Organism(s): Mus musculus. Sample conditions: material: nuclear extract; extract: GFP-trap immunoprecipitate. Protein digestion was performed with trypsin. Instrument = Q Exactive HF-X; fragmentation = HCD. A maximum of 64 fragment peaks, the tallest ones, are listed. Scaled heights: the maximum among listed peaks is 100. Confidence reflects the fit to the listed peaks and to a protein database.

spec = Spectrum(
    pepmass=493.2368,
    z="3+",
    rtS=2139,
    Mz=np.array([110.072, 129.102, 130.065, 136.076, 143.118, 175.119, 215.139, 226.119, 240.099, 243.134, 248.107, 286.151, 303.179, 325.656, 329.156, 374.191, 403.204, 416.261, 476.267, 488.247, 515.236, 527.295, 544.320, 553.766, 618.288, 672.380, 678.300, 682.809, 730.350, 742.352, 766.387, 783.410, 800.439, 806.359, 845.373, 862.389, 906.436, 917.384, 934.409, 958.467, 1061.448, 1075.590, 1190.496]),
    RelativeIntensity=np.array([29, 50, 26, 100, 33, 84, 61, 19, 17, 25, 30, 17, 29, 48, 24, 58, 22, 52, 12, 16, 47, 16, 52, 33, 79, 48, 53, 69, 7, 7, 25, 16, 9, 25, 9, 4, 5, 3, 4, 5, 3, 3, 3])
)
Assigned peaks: y1 at 175.119, y6++ at 374.191, y8++ at 488.247, y9++ at 553.766, y10++ at 618.288, y11++ at 682.809, b2 at 243.134, y2-H2O at 286.151, y6-NH3 at 730.350, y7-NH3 at 845.373, y8-NH3 at 958.467, a2 at 215.139
Proposed peptides:
* IEEMLDSAERER (99%)
Matched intensity: 36%; Backbone bonds with an ion: 6 of 11; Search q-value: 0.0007; Protein: Double-strand break repair protein MRE11 (Mre11, Q61216); Precursor neutral mass: 1476.689 Da; Residues whose order the peaks leave open: L5-D6, S7-E11